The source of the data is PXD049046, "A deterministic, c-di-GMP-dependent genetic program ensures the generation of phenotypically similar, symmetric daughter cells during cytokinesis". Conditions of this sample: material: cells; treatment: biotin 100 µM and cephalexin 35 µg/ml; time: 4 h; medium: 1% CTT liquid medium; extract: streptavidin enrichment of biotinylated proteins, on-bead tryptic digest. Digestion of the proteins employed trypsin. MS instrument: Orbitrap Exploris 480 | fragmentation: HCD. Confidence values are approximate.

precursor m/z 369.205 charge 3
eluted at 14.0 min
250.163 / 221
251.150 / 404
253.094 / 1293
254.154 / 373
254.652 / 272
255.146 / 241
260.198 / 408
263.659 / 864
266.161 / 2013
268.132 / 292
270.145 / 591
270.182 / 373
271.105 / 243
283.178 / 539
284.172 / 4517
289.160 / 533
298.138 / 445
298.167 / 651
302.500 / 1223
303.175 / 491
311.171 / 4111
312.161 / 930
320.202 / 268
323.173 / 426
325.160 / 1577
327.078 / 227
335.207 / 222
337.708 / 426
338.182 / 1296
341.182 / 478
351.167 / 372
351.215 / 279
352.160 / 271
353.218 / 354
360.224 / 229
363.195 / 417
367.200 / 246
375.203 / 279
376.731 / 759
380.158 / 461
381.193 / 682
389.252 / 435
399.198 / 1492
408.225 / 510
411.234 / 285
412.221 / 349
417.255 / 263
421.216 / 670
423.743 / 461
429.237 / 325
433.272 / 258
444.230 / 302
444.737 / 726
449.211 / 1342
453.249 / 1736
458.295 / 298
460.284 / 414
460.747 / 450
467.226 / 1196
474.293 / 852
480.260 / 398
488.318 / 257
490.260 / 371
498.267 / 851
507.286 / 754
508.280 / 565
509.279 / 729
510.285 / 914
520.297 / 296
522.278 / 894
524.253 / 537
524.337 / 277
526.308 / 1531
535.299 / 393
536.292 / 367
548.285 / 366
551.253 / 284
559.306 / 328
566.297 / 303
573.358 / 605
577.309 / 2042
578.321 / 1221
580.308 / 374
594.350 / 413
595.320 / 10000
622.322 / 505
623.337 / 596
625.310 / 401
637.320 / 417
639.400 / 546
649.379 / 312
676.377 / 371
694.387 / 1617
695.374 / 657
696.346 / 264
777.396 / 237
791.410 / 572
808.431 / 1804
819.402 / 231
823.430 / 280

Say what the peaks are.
{"y(2)": 284.172, "y(3)": 399.198, "y(4)": 498.267, "y(5)": 595.320, "y(5)++": 298.167, "y(6)": 694.387, "y(7)": 808.431, "y(8)++": 453.249, "y(8)+++": 302.500, "b(4)": 412.221, "b(9)++": 480.260, "y(2)-H2O": 266.161, "y(3)-H2O": 381.193, "y(5)-H2O": 577.309, "y(5)-H2O++": 289.160, "y(6)-H2O": 676.377, "y(7)-NH3": 791.410, "y(8)-NH3++": 444.737, "a(3)": 270.182, "prec-H2O+++": 363.195, "internal PNV": 311.171, "internal VDH": 352.160, "internal PNVP": 408.225, "internal PVDH": 449.211, "internal PNVPVD": 622.322}

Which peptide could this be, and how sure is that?
  SLPNVPVDHK [almost certain]